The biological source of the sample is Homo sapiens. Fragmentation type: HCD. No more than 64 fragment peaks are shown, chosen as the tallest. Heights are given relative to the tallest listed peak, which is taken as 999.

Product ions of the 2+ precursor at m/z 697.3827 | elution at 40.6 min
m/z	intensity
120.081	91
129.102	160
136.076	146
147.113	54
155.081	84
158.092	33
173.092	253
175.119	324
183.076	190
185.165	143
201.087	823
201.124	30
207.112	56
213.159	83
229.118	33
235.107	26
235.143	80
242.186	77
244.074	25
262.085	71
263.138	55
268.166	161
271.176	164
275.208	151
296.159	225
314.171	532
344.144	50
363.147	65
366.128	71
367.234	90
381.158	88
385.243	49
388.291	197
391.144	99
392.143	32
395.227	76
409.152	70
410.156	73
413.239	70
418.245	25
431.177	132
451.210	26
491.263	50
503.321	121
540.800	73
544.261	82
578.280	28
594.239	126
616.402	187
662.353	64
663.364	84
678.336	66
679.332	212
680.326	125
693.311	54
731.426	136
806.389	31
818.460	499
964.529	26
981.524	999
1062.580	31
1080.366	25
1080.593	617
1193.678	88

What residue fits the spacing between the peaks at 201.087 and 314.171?
A difference of 113.084 is observed; it matches leucine or isoleucine (L/I), residue mass 113.084.

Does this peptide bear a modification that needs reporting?
Negative.

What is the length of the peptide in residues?
12 residues in total.

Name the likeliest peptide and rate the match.
* EAIVYSDIDLKK, almost certain, 99%

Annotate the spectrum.
981.524 (y8), 201.087 (b2), 1080.593 (y9), 314.171 (b3), 818.460 (y7), 173.092 (a2), 296.159 (b3-H2O), 388.291 (y3), 183.076 (b2-H2O), 616.402 (y5), 129.102 (y1-H2O), 275.208 (y2), 136.076 (imm Y), 185.165 (internal IV-CO), 731.426 (y6), 431.177 (internal SDID), 503.321 (y4), 1193.678 (y10), 213.159 (internal IV), 235.143 (internal VY-CO), 242.186 (internal LK), 395.227 (b4-H2O), 540.800 (y9(2+)), 366.128 (internal YSD), 413.239 (b4), 263.138 (internal VY), 147.113 (y1), 344.144 (internal DID), 491.263 (y8(2+)), 385.243 (a4), 229.118 (internal DI), 1062.580 (y9-H2O), 201.124 (internal DI-CO)

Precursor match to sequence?
The theoretical m/z is 697.3823, which gives an error of +0.6 ppm.

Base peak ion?
m/z 981.524 is labelled y8, which refers to the last 8 residues (YSDIDLKK), charge 1+.

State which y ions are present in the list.
y1, y2, y3, y4, y5, y6, y7, y8, y9 and y10.